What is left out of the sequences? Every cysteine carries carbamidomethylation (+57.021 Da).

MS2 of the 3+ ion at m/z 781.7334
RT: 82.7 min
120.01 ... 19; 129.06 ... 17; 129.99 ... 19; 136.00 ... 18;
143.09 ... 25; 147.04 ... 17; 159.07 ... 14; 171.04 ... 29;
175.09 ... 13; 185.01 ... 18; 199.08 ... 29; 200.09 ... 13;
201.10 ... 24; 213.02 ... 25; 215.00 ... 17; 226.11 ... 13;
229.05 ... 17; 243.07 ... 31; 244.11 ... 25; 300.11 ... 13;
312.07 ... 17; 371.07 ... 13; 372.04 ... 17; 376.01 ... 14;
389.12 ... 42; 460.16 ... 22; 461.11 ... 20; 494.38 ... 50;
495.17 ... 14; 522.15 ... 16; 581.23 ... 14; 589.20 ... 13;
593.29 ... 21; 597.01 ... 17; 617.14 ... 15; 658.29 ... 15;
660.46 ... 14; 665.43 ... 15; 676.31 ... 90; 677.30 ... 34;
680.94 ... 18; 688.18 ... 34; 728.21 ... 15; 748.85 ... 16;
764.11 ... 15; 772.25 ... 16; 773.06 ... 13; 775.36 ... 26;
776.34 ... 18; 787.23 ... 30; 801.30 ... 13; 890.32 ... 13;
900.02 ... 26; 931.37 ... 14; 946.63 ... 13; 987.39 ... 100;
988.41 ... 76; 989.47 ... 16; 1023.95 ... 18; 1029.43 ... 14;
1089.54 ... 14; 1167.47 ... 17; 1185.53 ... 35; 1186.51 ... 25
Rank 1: VECVEAVLEEPTPDVPGYVLK - very high, 99%
Mods: only the fixed ones
Precursor error: +2.9 ppm
Share of listed intensity explained: 55%
From protein: Uncharacterized protein (A0A913XSN7)
Position in protein: 111-131
Measured neutral mass: 2342.178 Da
Order not fixed by the main ion series: V1-E2, V4-E5, L8-E9, P11-T12, P16-G17, Y18-L20
Labelled peaks:
120.01 ... 19 <unassigned>; 129.06 ... 17 <unassigned>; 129.99 ... 19 <y1-NH3>; 136.00 ... 18 <Y immonium>;
143.09 ... 25 <unassigned>; 147.04 ... 17 <y1>; 159.07 ... 14 <unassigned>; 171.04 ... 29 <unassigned>;
175.09 ... 13 <unassigned>; 185.01 ... 18 <unassigned>; 199.08 ... 29 <unassigned>; 200.09 ... 13 <unassigned>;
201.10 ... 24 <a2>; 213.02 ... 25 <unassigned>; 215.00 ... 17 <unassigned>; 226.11 ... 13 <unassigned>;
229.05 ... 17 <b2>; 243.07 ... 31 <y2-NH3>; 244.11 ... 25 <unassigned>; 300.11 ... 13 <unassigned>;
312.07 ... 17 <unassigned>; 371.07 ... 13 <b3-H2O>; 372.04 ... 17 <unassigned>; 376.01 ... 14 <unassigned>;
389.12 ... 42 <b3>; 460.16 ... 22 <a4>; 461.11 ... 20 <unassigned>; 494.38 ... 50 <y9++>;
495.17 ... 14 <unassigned>; 522.15 ... 16 <y4>; 581.23 ... 14 <unassigned>; 589.20 ... 13 <a5>;
593.29 ... 21 <y11++>; 597.01 ... 17 <unassigned>; 617.14 ... 15 <b5>; 658.29 ... 15 <y6-H2O or y12++>;
660.46 ... 14 <unassigned>; 665.43 ... 15 <unassigned>; 676.31 ... 90 <y6>; 677.30 ... 34 <y6 isotope>;
680.94 ... 18 <unassigned>; 688.18 ... 34 <b6>; 728.21 ... 15 <unassigned>; 748.85 ... 16 <unassigned>;
764.11 ... 15 <unassigned>; 772.25 ... 16 <unassigned>; 773.06 ... 13 <unassigned>; 775.36 ... 26 <y7>;
776.34 ... 18 <unassigned>; 787.23 ... 30 <b7>; 801.30 ... 13 <unassigned>; 890.32 ... 13 <y8>;
900.02 ... 26 <unassigned>; 931.37 ... 14 <unassigned>; 946.63 ... 13 <unassigned>; 987.39 ... 100 <y9>;
988.41 ... 76 <y9 isotope>; 989.47 ... 16 <unassigned>; 1023.95 ... 18 <unassigned>; 1029.43 ... 14 <b9>;
1089.54 ... 14 <unassigned>; 1167.47 ... 17 <unassigned>; 1185.53 ... 35 <y11>; 1186.51 ... 25 <y11 isotope>

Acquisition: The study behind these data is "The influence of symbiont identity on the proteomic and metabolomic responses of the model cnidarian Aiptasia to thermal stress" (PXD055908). Source organism: Exaiptasia diaphana. Conditions of this sample: material: host tissue fraction (symbionts removed). Digest: trypsin. Spectra were recorded on Orbitrap Fusion Lumos using HCD fragmentation. Fragment m/z values are accurate only to about 0.5.